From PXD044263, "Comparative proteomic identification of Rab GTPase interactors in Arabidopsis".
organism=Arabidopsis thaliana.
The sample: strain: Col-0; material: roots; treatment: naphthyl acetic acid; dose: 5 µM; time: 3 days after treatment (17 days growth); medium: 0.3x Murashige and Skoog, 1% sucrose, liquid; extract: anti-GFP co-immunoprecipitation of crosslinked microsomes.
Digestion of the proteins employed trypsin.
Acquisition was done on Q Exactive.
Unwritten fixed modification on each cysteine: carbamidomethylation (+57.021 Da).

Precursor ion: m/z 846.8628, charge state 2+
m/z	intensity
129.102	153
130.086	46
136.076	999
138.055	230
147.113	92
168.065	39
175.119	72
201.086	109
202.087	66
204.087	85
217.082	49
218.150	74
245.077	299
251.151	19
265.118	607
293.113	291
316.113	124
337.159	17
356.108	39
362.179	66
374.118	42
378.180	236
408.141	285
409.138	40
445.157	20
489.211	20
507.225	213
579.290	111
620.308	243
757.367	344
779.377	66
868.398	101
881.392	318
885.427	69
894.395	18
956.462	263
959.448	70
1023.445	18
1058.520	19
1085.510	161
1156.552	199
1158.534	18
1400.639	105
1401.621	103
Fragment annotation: 147.113 = y1 | 218.150 = y2 | 378.180 = y3 | 507.225 = y4 | 620.308 = y5 | 757.367 = y6 | 885.427 = y7 | 956.462 = y8 | 1085.510 = y9 | 1156.552 = y10 | 293.113 = b2 | 408.141 = b3 | 129.102 = y1-H2O | 130.086 = y1-NH3 | 489.211 = y4-H2O | 868.398 = y7-NH3 | 265.118 = a2 | 201.086 = int. EA | 217.082 = int. ED-CO | 245.077 = int. ED | 251.151 = int. HL | 316.113 = int. DEA | 356.108 = int. EDE-H2O | 374.118 = int. EDE | 445.157 = int. EDEA | 136.076 = imm. Y
Proposed peptide: YEDEAEAQHLECAK
How sure: 0.99
Intensity explained: 78% | Bond coverage: 12 of 13